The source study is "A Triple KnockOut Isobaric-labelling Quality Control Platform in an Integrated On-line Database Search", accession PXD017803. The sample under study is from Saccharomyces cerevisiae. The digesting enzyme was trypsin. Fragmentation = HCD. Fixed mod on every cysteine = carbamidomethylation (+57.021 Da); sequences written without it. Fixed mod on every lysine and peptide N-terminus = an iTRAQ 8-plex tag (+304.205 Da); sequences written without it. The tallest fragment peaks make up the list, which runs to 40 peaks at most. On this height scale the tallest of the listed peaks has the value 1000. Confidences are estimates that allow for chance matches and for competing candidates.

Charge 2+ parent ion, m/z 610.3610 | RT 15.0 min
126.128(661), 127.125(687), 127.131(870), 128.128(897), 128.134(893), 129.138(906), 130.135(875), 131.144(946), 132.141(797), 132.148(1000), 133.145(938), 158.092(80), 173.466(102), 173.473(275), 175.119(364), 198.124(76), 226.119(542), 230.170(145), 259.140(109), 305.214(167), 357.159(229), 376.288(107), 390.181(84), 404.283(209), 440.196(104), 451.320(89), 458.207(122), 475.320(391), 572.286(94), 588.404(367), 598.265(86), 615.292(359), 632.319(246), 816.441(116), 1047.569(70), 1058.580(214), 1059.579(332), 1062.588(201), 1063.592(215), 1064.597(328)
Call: VALPQMTR (confidence 0.99)
Precursor mass error: +1.1 ppm | Share of listed intensity explained: 17% | Cleavages seen: 4 of 7
Assigned peaks: y1 = 175.119, y5 = 632.319, y7 = 816.441, b1 = 404.283, b2 = 475.320, b3 = 588.404, y1-NH3 = 158.092, y2-NH3 = 259.140, y3-NH3 = 390.181, y5-NH3 = 615.292, a1 = 376.288, whole tag = 305.214